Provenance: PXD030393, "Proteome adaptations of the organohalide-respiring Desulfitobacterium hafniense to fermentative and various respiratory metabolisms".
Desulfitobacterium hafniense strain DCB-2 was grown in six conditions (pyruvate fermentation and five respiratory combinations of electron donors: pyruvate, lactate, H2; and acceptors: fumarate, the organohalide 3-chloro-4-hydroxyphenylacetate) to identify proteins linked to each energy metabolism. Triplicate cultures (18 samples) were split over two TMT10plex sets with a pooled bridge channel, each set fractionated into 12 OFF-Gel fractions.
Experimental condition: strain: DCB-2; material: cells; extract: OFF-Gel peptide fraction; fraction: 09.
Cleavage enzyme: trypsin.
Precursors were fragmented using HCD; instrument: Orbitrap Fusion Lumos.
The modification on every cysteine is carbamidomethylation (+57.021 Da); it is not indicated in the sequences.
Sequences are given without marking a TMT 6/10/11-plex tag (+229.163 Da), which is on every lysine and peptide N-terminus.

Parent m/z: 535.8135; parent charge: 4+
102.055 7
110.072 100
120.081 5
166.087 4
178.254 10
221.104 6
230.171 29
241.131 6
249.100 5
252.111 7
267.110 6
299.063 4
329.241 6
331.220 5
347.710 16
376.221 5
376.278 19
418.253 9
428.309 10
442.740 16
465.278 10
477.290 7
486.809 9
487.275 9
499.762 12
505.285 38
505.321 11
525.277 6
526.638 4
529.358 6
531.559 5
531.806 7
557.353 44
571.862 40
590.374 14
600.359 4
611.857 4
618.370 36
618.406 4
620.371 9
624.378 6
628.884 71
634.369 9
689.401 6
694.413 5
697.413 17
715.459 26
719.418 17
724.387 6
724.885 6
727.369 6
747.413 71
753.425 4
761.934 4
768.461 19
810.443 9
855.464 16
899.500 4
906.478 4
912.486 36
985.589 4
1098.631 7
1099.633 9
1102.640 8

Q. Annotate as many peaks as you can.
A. y1 +K 376.28, y2 +E 505.32, y3 +L 618.41, y4 +P 715.46, y6^2+ +TR 486.81, y8^2+ +AV 571.86, y9^2+ +N 628.88, y10^2+ +H 697.41, y10^3+ 465.28, y11^2+ +E 761.93, b1 +T 331.22, b2 +S 418.25, b3 +S 505.29, b4 +L 618.37, b5 +E 747.41, b6^2+ +H 442.74, b7^2+ +N 499.76, y9-NH3^2+ 620.37, y11-NH3^2+ 753.43, b3-H2O 487.28, b4-H2O 600.36, a3 477.29, a4 590.37, a5 719.42, precursor-NH3^4+ 531.56, int EH-H2O 249.10, int HN 252.11, int EH 267.11, imm E 102.06, imm H 110.07, whole tag 230.17, precursor-NH3^4+ iso1 531.81

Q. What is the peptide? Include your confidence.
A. TSSLEHNAVTRPLEK, 99%

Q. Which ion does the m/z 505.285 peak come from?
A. m/z 505.285 = b3; the first 3 residues (TSS), charge 1+.

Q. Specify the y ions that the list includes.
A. y1, y2, y3, y4, y6, y8, y9, y10 and y11.

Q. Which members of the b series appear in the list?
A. b1, b2, b3, b4, b5, b6 and b7.

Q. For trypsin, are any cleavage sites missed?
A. None present.